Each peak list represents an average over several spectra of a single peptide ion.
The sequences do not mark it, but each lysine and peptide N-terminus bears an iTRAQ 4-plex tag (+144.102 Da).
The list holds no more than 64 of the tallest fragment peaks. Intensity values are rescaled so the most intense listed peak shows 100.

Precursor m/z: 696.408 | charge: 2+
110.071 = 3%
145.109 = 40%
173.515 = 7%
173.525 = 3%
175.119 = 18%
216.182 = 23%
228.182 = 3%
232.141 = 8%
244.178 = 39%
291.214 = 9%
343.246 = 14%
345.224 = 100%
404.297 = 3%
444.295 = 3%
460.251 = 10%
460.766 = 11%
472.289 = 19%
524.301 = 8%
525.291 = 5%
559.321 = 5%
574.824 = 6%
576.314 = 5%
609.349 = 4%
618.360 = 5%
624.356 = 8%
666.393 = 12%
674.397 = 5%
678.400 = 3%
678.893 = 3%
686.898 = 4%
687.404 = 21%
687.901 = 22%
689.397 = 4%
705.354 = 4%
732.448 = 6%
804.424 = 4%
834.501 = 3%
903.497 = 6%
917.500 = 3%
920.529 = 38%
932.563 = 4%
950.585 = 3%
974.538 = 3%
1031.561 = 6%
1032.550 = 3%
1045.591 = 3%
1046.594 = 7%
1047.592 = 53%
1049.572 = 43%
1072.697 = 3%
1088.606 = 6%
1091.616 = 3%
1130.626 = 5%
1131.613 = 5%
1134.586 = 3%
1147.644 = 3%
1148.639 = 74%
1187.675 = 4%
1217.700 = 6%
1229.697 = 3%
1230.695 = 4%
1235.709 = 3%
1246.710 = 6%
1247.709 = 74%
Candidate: VVESTKDLGR - firm
Modifications: only the fixed ones | Formula: C54[13C]6H106N16[15N]2O19 | Calculated monoisotopic mass: 1390.8024 Da | Backbone bonds with an ion: 9 of 9 | Residues whose order the peaks leave open: none
Peaks accounted for: 145.109: intact tag; 175.119: y1+; 216.182: a1+; 232.141: y2+; 244.178: b1+; 343.246: b2+; 345.224: y3+; 444.295: a3+; 460.251: y4+; 460.766: y7++; 472.289: b3+; 524.301: b7++; 525.291: y8++; 559.321: b4+; 574.824: y9++; 576.314: STKD internal; 609.349: b9++; 687.404: precursor-H2O++; 687.901: precursor-NH3++; 732.448: y5+; 903.497: y7-NH3+; 920.529: y7+; 932.563: b6+; 1031.561: y8-H2O+; 1032.550: y8-NH3+; 1047.592: b7+; 1049.572: y8+; 1130.626: y9-H2O+; 1131.613: y9-NH3+; 1148.639: y9+; 1217.700: b9+

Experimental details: The origin of the sample is Plasmodium falciparum. The technique used to fragment the peptides was HCD.